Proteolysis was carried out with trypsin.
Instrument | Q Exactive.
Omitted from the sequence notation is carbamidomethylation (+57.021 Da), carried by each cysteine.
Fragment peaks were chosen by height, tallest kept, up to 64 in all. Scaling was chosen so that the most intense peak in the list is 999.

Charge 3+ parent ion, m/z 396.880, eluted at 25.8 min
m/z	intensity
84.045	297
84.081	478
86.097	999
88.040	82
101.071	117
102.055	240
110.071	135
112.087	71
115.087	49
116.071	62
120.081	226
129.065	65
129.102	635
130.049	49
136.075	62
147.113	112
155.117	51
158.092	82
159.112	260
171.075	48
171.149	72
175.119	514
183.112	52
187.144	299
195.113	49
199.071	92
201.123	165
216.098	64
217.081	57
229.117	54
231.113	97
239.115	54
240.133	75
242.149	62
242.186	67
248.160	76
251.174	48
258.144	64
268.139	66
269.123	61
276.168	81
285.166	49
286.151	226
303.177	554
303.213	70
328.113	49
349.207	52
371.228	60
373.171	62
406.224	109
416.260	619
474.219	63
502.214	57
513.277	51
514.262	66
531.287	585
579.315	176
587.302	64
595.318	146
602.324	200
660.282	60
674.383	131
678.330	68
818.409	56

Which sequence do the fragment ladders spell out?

The 3+ precursor ion, m/z 396.880, has neutral mass 1187.618 Da.

y ladder, read from the C-terminal end, beginning with water plus a proton (19.018):
y1 175.119: +156.101 = R
y2 303.177: +128.058 = Q
y3 416.260: +113.083 = L/I
y4 531.287: +115.027 = D
y5 602.324: +71.037 = A
The gap from the last y ion to the whole peptide (MH+) is 586.30, which corresponds to a stretch of undetermined residues

b series, reading in from the N-terminus, initial value a proton (1.007):
b2 242.186: +241.179 = a gap that could be K + L/I
b3 371.228: +129.042 = E
b5 587.302: +216.074 = a gap that could be D + T, or E + S

Together the steps give <gap 241.179>E<gap 216.074>ADLQR, with each open stretch written as its mass. L = Leu or Ile.

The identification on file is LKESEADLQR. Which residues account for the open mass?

LK accounts for the 241.179 gap (calc. 241.179).
SE accounts for the 216.074 gap (calc. 216.075).
Whole peptide: calculated 1187.615 Da, measured 1187.618.

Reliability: 0.98
Annotated peaks: 84.05 -> E-H2O immonium | 84.08 -> K-NH3 immonium | 86.10 -> L/I immonium | 88.04 -> D immonium | 101.07 -> Q immonium | 102.06 -> E immonium | 112.09 -> R-NH3 immonium | 158.09 -> y1-NH3 | 175.12 -> y1 | 199.07 -> internal ES-H2O | 201.12 -> internal DL-CO | 217.08 -> internal ES | 229.12 -> internal DL | 240.13 -> internal KE-H2O | 242.15 -> internal LQ | 242.19 -> b2 | 258.14 -> internal KE | 285.17 -> y2-H2O | 286.15 -> y2-NH3 | 303.18 -> y2 | 371.23 -> b3 | 416.26 -> y3 | 474.22 -> y8(2+) | 513.28 -> y4-H2O | 514.26 -> y4-NH3 | 531.29 -> y4 | 587.30 -> b5 | 602.32 -> y5